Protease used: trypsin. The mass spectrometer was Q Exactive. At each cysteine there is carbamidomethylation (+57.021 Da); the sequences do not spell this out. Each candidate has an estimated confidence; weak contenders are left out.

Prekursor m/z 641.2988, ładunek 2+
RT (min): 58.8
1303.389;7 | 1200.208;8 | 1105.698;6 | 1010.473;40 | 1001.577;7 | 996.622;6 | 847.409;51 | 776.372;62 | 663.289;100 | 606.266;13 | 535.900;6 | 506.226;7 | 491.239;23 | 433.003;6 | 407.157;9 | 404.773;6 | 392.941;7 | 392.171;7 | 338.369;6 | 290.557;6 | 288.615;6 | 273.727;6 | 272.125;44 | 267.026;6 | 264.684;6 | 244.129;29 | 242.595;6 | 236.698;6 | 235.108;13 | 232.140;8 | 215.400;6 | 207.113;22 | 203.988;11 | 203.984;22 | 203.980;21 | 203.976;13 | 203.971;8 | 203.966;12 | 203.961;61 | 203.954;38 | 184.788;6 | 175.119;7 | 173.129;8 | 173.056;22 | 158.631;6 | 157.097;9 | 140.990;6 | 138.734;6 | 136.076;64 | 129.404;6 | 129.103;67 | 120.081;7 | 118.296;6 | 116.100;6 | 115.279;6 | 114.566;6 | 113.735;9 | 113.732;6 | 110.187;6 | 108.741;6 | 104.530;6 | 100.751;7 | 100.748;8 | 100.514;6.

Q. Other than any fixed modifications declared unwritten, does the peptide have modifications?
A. No reportable modification.

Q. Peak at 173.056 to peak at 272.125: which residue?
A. Taking the difference yields 99.069, in agreement with valine (V), residue mass 99.068.

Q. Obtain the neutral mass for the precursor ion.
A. 1280.583 Da, obtained as 2 × (m/z − 1.00728).

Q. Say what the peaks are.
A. y1 175.119, y2 232.140, y3 392.171, y4 491.239, y5 606.266, y6 663.289, y7 776.372, y8 847.409, y9 1010.473, b2 173.056, b3 272.125, b5 506.226, a3 244.129, int. GV-28 129.103, int. GV 157.097, int. YA-28 207.113, int. YA 235.108, imm(Y) 136.076

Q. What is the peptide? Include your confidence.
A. DGVYALGDVCGR
Est. probability: 0.99

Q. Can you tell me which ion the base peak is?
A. The peak at m/z 663.289 belongs to y6, i.e. the last 6 residues (GDVCGR), charge 1+.